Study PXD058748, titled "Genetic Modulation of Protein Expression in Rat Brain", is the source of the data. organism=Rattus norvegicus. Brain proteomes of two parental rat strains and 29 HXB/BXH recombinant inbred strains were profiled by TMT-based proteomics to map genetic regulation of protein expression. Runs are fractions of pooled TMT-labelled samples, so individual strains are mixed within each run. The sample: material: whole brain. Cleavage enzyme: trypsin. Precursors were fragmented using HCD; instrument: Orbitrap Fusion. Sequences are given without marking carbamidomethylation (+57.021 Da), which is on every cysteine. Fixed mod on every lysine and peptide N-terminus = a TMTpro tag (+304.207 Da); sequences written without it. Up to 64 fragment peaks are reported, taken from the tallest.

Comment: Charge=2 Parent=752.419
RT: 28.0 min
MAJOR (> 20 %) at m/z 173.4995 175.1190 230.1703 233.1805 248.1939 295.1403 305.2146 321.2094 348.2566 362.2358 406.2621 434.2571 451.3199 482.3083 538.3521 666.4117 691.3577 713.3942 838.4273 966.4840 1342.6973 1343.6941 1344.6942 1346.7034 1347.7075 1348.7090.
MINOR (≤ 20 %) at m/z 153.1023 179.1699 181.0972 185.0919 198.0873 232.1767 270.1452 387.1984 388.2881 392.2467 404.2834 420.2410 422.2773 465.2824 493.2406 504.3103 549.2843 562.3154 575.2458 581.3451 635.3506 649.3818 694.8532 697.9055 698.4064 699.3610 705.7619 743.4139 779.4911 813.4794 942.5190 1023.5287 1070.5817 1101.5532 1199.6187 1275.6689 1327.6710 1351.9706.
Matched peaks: whole tag (305.21); a1 (406.26); b1 (434.26); y1 (451.32); y2 (538.35); b2 (562.32); y3-17 (649.38); y3 (666.41); b3 (691.36); p-18(2+) (743.41); y4 (813.48); b4 (838.43); y5 (942.52); b5 (966.48); y6 (1070.58)
Potential peptides: {"EQEFQSK": "99%"}
Explained intensity: 30%
Bonds covered: 6 of 6
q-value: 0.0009
Measured neutral mass: 1502.823 Da